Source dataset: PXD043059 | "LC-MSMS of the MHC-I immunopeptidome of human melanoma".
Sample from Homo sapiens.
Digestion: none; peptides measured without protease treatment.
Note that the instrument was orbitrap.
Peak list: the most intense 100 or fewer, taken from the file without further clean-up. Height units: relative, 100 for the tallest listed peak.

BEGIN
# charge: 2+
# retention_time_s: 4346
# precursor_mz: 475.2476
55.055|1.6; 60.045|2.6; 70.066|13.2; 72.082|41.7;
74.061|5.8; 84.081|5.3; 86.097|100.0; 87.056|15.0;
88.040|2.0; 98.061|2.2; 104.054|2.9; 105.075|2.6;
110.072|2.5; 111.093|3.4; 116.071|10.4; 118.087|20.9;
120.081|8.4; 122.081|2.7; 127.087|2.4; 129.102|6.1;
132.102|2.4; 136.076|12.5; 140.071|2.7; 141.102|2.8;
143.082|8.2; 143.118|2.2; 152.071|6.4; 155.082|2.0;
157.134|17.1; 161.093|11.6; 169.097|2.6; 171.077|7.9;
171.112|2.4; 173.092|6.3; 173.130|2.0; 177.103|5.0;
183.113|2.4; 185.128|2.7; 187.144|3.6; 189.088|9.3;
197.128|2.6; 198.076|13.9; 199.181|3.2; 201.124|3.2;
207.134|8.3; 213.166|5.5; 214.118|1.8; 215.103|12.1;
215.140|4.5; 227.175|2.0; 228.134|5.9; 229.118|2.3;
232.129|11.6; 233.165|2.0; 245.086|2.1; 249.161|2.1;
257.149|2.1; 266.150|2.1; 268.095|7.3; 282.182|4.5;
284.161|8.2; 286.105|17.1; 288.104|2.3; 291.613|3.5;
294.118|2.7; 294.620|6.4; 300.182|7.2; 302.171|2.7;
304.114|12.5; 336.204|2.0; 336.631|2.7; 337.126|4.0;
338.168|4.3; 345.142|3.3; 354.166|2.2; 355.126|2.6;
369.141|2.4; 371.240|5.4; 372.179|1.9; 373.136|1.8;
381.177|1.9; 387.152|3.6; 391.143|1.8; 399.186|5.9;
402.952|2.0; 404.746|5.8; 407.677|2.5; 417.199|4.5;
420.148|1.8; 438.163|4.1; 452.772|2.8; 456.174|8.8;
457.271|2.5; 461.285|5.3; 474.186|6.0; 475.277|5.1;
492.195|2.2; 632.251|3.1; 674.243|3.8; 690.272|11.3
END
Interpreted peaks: 118.087: y1, 232.129: y2, 189.088: b2, 304.114: b3, 391.143: b4, 492.195: b5, 214.118: y2-H2O, 215.103: y2-NH3, 171.077: b2-H2O, 286.105: b3-H2O, 373.136: b4-H2O, 60.045: a1, 161.093: a2, 284.161: internal-STL-H2O, 302.171: internal-STL, 417.199: internal-DSTL, 72.082: imm. V, 74.061: imm. T, 86.097: imm. L/I, 87.056: imm. N, 88.040: imm. D
Proposed peptide: STDSTLLNV
Est. probability: 99%
Modified residues: none | Theoretical neutral mass: 948.4764 Da | Precursor error: +4.5 ppm | Explained intensity: 46% | Bond coverage: 6 of 8 | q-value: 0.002 | Source protein: Zinc finger SWIM domain-containing protein 5 (ZSWIM5, Q9P217)